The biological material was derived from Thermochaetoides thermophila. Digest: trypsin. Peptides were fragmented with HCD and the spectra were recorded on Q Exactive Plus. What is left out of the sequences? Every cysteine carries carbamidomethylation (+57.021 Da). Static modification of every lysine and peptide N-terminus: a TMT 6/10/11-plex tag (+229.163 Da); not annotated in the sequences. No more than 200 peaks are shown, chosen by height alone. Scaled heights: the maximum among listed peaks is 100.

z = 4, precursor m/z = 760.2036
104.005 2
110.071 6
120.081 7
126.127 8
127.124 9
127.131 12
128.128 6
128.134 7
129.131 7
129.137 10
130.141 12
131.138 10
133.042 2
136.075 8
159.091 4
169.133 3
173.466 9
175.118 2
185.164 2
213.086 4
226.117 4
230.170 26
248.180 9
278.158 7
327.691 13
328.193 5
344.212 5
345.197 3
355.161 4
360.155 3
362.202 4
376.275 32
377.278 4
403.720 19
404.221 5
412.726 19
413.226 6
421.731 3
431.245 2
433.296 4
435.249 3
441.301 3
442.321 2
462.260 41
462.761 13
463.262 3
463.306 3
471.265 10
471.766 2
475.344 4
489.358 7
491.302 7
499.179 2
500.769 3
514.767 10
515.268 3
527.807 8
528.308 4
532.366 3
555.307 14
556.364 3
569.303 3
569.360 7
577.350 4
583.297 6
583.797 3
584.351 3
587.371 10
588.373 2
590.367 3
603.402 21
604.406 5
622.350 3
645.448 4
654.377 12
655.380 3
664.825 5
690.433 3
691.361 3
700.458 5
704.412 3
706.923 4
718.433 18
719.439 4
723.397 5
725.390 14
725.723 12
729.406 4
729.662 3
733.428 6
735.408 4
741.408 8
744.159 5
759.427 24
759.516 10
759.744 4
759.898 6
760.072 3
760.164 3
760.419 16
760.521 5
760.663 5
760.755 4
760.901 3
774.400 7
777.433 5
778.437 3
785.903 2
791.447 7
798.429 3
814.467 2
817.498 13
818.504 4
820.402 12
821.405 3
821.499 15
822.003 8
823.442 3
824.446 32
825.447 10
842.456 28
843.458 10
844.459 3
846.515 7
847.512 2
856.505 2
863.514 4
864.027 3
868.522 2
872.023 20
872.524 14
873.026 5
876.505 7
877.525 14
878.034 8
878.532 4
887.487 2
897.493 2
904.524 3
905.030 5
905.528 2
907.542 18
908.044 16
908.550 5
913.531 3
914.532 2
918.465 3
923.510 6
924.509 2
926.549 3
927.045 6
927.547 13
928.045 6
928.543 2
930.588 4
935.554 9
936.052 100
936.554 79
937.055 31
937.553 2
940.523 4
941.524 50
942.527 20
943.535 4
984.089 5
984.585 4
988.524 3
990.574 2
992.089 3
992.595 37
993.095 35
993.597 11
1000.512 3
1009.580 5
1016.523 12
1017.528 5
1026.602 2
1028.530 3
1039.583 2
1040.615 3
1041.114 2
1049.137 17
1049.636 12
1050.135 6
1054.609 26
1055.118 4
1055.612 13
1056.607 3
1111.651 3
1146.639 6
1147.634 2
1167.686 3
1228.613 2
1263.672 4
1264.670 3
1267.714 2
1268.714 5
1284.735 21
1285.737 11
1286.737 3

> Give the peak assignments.
tag reporter	126.127
tag reporter	127.124
tag reporter	127.131
tag reporter	128.128
tag reporter	128.134
tag reporter	129.131
tag reporter	129.137
tag reporter	130.141
tag reporter	131.138
tag ion	230.170
b1+	344.212
PEQ internal	355.161
y1+	376.275
y1+ isotope	377.278
y2+	489.358
b3+	555.307
TKP internal	556.364
GATK internal	587.371
GATK internal isotope	588.373
y3+	603.402
y3+ isotope	604.406
b4+	654.377
b4+ isotope	655.380
y4+	718.433
y4+ isotope	719.439
b5-H2O+	723.397
b5+	741.408
a6+	814.467
y5+	817.498
y5+ isotope	818.504
y10++	821.499
y10++ isotope	822.003
b6-H2O+	824.446
b6-H2O+ isotope	825.447
b6+	842.456
b6+ isotope	843.458
b6+ 2nd isotope	844.459
y11-NH3++	863.514
b13-H2O++	868.522
y11++	872.023
y11++ isotope	872.524
y11++ 2nd isotope	873.026
b13++	877.525
b13++ isotope	878.034
b13++ 2nd isotope	878.532
y12++	907.542
y12++ isotope	908.044
y12++ 2nd isotope	908.550
a7+	913.531
a7+ isotope	914.532
b7-H2O+	923.510
b7-H2O+ isotope	924.509
y13-H2O++	927.045
y13-NH3++	927.547
y13-NH3++ isotope	928.045
y13-NH3++ 2nd isotope	928.543
y6+	930.588
y13++	936.052
y13++ isotope	936.554
y13++ 2nd isotope	937.055
y13++ 3rd isotope	937.553
b7+	941.524
b7+ isotope	942.527
b7+ 2nd isotope	943.535
y14-NH3++	984.089
y14-NH3++ isotope	984.585
b15++	990.574
y14++	992.595
y14++ isotope	993.095
y14++ 2nd isotope	993.597
y15++	1049.137
y15++ isotope	1049.636
y15++ 2nd isotope	1050.135
b8+	1054.609
b8+ isotope	1055.612
b8+ 2nd isotope	1056.607
b9+	1167.686
y9-NH3+	1267.714
y9+	1284.735
y9+ isotope	1285.737
y9+ 2nd isotope	1286.737

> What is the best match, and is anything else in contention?
NPNVSTVILGATKPEQIVDNLK
Reliability: very strong, 99%

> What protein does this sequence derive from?
NADP-dependent oxidoreductase domain-containing protein (CTHT_0073980, G0SI00, Chaetomium thermophilum), residues 298 to 319.